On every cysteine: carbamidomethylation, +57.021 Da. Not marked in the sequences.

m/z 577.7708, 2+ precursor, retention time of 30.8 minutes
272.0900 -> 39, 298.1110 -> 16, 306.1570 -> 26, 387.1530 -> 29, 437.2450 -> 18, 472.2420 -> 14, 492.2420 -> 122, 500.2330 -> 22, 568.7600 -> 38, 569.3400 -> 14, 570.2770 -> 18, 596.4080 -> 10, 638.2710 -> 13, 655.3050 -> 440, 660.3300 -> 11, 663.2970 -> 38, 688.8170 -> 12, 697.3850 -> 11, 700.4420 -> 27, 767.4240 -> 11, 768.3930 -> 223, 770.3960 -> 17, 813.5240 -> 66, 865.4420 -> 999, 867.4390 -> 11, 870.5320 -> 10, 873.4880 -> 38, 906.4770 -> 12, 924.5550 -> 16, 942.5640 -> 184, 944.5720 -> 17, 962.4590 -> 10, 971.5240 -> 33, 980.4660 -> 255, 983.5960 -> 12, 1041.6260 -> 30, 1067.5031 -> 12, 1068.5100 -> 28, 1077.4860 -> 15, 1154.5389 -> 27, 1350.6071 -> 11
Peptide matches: {"SSDPLYWMR": "firm, 99%"}
Modifications: none
Elemental formula: C52H75N13O15S
Calculated mass: 1153.5226 Da
Explained intensity: 78%
Cleavages seen: 7 of 8
Measured neutral mass: 1153.527 Da
Residues the ladder does not order: M8-R9
Fragment annotation:
272.0900 -> 39 "b3-H2O", 298.1110 -> 16 "unknown", 306.1570 -> 26 "y2", 387.1530 -> 29 "b4", 437.2450 -> 18 "unknown", 472.2420 -> 14 "a5", 492.2420 -> 122 "y3", 500.2330 -> 22 "b5", 568.7600 -> 38 "prec-H2O++", 569.3400 -> 14 "unknown", 570.2770 -> 18 "unknown", 596.4080 -> 10 "unknown", 638.2710 -> 13 "y4-NH3", 655.3050 -> 440 "y4", 660.3300 -> 11 "unknown", 663.2970 -> 38 "b6", 688.8170 -> 12 "unknown", 697.3850 -> 11 "unknown", 700.4420 -> 27 "unknown", 767.4240 -> 11 "unknown", 768.3930 -> 223 "y5", 770.3960 -> 17 "unknown", 813.5240 -> 66 "unknown", 865.4420 -> 999 "y6", 867.4390 -> 11 "unknown", 870.5320 -> 10 "unknown", 873.4880 -> 38 "unknown", 906.4770 -> 12 "unknown", 924.5550 -> 16 "unknown", 942.5640 -> 184 "unknown", 944.5720 -> 17 "unknown", 962.4590 -> 10 "y7-H2O", 971.5240 -> 33 "unknown", 980.4660 -> 255 "y7", 983.5960 -> 12 "unknown", 1041.6260 -> 30 "unknown", 1067.5031 -> 12 "y8", 1068.5100 -> 28 "unknown", 1077.4860 -> 15 "unknown", 1154.5389 -> 27 "prec", 1350.6071 -> 11 "unknown"

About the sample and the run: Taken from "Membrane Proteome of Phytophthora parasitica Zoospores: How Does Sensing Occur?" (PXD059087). Sample from Phytophthora nicotianae. Conditions of this sample: material: zoospore flagella membrane fraction; time: zoospore stage; medium: V8 liquid medium, then 2% water agar for 7 days, zoospores released in water; extract: membrane-enriched (Mem-PER), SDS-PAGE gel band in-gel tryptic digest. Digested with trypsin. MS instrument: timsTOF Pro.